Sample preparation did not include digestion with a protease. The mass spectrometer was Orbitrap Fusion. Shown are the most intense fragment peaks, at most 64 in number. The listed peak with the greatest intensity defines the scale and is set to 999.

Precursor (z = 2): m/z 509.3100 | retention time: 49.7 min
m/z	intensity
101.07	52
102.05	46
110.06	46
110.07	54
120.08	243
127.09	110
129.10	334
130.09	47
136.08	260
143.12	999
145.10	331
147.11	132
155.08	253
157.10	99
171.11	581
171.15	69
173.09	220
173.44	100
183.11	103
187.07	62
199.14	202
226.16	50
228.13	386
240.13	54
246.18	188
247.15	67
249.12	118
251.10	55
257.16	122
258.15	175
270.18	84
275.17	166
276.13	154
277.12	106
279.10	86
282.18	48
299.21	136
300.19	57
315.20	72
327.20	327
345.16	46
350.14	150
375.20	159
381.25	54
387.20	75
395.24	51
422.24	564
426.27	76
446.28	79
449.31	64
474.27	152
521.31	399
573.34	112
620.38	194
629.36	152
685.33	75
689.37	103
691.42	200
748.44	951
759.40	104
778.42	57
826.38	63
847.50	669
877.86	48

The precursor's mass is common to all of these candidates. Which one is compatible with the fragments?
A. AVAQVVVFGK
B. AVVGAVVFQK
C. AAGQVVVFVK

The answer is B. Matching b and y ions: 4 for A, 11 for B and 2 for C.

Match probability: 0.99
Fragment matches:
- imm Q, 101.07
- imm F, 120.08
- y1-H2O, 129.10
- y1-NH3, 130.09
- a2, 143.12
- y1, 147.11
- int VG, 157.10
- b2, 171.11
- int VV-CO, 171.15
- int VV, 199.14
- int VGA, 228.13
- int VF, 247.15
- y2-H2O, 257.16
- y2-NH3, 258.15
- b3, 270.18
- y2, 275.17
- int FQ, 276.13
- a4, 299.21
- b4, 327.20
- int VFQ, 375.20
- y3, 422.24
- int VVFQ, 474.27
- y4, 521.31
- y5, 620.38
- y6, 691.42
- y7, 748.44
- y8, 847.50